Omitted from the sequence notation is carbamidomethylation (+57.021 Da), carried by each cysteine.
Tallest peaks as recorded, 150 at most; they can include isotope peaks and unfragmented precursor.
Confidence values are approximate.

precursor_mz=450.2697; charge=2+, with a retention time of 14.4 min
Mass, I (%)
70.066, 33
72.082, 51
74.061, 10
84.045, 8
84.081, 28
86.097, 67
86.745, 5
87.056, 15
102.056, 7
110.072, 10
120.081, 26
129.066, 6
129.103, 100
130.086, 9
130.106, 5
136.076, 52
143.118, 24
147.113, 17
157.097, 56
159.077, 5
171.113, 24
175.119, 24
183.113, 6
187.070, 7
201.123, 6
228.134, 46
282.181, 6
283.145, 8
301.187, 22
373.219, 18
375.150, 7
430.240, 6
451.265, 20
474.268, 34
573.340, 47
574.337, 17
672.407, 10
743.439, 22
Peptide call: GVAVVTPTR
Est. probability: 0.99
Elemental formula: C39H70N12O12
Calculated monoisotopic mass: 898.5236 Da
Precursor mass error: +1.4 ppm
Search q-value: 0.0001
Protein: Uncharacterized protein C6orf132 homolog (Q91Z58)
Position in protein: 794-802
Species: Mus musculus
Order not fixed by the main ion series: G1-V2, P7-T8
Identified fragments:
129.103 → a2
157.097 → b2
72.082 → V immonium
573.340 → y5
228.134 → b3
474.268 → y4
70.066 → P immonium
171.113 → VA internal
143.118 → VA-28 internal
175.119 → y1
743.439 → y7
373.219 → y3
74.061 → T immonium
672.407 → y6
183.113 → VT-18 internal
201.123 → VT internal
130.106 → a2+i

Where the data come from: The sample analysed here came from Mus musculus. The study asks how glucose availability shapes the cargo of extracellular vesicles released by gastric cancer cells. GAN-KP mouse gastric cancer cells were cultured in normal glucose, high glucose or long-term high glucose (a model of chronic diabetes), and EVs from the conditioned media were profiled by proteomics and transcriptomics. Proteolysis was carried out with trypsin. The mass spectrometer was Q Exactive.